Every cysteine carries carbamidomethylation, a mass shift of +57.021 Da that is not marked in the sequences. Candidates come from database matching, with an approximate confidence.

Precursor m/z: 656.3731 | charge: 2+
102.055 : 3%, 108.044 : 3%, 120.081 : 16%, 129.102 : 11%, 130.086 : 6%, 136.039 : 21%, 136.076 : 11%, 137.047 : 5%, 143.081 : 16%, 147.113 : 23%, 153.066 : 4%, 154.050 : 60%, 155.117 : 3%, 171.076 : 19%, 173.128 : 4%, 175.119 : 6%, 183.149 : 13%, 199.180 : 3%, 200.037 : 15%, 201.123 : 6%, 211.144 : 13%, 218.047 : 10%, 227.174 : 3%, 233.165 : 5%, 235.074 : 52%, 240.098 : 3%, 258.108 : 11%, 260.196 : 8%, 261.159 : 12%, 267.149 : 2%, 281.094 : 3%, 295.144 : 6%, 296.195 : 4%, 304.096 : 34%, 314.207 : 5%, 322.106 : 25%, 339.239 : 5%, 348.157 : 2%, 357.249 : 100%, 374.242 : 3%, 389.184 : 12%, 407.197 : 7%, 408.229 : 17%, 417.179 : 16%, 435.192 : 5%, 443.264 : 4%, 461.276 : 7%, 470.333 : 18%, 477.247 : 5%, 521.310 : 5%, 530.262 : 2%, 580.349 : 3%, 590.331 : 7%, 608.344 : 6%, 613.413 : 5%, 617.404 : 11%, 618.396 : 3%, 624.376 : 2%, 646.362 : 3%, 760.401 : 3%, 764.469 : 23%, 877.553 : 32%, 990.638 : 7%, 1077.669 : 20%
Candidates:
- SM[+15.9949]SIIFFLPLK	99%
Molecular formula: C64H102N12O15S
Mass error: +0.6 ppm
Explained intensity: 73%
Bond coverage: 9 of 10
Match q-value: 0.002
Source protein: Pigment epithelium-derived factor (SERPINF1, P36955)
Location: 271-281
Precursor neutral mass: 1310.732 Da
Termini: one end was not made by the enzyme
Identified fragments:
y3: 357.249
b2: 235.074
b3-18: 304.096
y7: 877.553
b3: 322.106
y1: 147.113
y6: 764.469
y9: 1077.669
b2-64: 171.076
y4: 470.333
internal-IFF: 408.229
b4-18: 417.179
immonium F: 120.081
internal-LP-28: 183.149
internal-LP: 211.144
internal-IF: 261.159
y1-18: 129.102
y5: 617.404
b3-64: 258.108
y2: 260.196
internal-SIIF: 461.276
y8: 990.638
a4: 407.197
y1-17: 130.086
internal-SI: 201.123
internal-FF: 295.144
internal-SII: 314.207
y3-18: 339.239
internal-IIFF: 521.310
internal-IF-28: 233.165
b4: 435.192
internal-SI-28: 173.128
internal-SII-18: 296.195
internal-IIF: 374.242
internal-II-28: 199.180
internal-II: 227.174
internal-M[+15.9949]SI: 348.157
internal-FF-28: 267.149
b5-18: 530.262
precursor-64(2+): 624.376

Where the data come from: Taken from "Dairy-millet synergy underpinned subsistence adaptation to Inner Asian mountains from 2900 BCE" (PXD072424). Sample origin: Homo sapiens. Sample conditions: material: dental calculus; extract: EDTA demineralization, FASP tryptic digest. Protein digestion was performed with trypsin. Tandem mass spectra were obtained on Q Exactive HF.